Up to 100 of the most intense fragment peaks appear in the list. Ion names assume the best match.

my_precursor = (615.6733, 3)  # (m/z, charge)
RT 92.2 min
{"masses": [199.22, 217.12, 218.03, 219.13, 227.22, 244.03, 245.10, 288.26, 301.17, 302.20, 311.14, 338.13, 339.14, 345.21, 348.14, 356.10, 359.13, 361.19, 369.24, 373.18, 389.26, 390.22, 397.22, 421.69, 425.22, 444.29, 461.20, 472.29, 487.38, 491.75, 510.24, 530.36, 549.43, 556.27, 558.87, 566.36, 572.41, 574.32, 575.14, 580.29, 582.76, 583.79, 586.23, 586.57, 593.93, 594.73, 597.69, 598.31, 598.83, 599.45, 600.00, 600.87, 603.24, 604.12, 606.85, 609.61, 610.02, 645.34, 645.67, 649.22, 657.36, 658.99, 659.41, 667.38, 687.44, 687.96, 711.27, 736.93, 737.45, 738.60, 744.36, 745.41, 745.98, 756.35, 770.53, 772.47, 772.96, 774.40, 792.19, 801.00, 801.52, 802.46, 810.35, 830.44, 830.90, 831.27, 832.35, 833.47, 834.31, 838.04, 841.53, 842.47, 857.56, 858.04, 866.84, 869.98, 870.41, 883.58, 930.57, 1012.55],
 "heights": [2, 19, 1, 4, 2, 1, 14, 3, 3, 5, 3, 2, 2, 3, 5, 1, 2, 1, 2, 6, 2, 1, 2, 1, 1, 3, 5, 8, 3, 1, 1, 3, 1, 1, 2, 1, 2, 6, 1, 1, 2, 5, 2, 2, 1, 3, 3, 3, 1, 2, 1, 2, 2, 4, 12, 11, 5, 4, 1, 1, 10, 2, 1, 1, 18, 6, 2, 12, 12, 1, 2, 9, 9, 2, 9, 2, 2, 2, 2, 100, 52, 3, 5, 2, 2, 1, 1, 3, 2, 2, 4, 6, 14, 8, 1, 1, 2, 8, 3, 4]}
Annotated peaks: y2+ +LR 288.26, y4+ +LE 530.36, y5+ +D 645.34, y6+ +E 774.40, y12++ 687.44, y13++ +V 736.93, y14++ +A 772.47, y15++ +G 801.00, y16++ +L 857.56, b2+ +ML 245.10, b3+ +G 302.20, b4+ +A 373.18, b5+ +V 472.29, b9+ 842.47, y6-H2O+ 756.35, b15-H2O++ 770.53, a2+ 217.12, a4+ 345.21, a5+ 444.29
Possible sequences:
  MLGAVGVTLTKEDLELR (0.99)
Formula: C80H141N21O26S | Monoisotopic mass: 1844.0077 Da | Precursor error: -5.2 ppm | Matched intensity: 44% | Backbone bonds with an ion: 10 of 16 | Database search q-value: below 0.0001 | Observed mass: 1843.998 Da

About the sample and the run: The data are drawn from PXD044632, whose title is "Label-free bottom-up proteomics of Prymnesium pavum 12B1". The sample derives from Prymnesium parvum. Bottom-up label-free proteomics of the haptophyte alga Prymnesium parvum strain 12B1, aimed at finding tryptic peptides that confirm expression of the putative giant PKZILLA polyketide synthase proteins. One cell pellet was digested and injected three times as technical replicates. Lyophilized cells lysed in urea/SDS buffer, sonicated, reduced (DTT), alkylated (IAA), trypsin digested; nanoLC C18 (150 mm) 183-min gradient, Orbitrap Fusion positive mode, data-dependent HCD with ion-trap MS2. Digest: trypsin. The mass spectrometer used was Orbitrap Fusion, with CID as the fragmentation method. Fragment masses are of low resolution, good to about 0.5 m/z.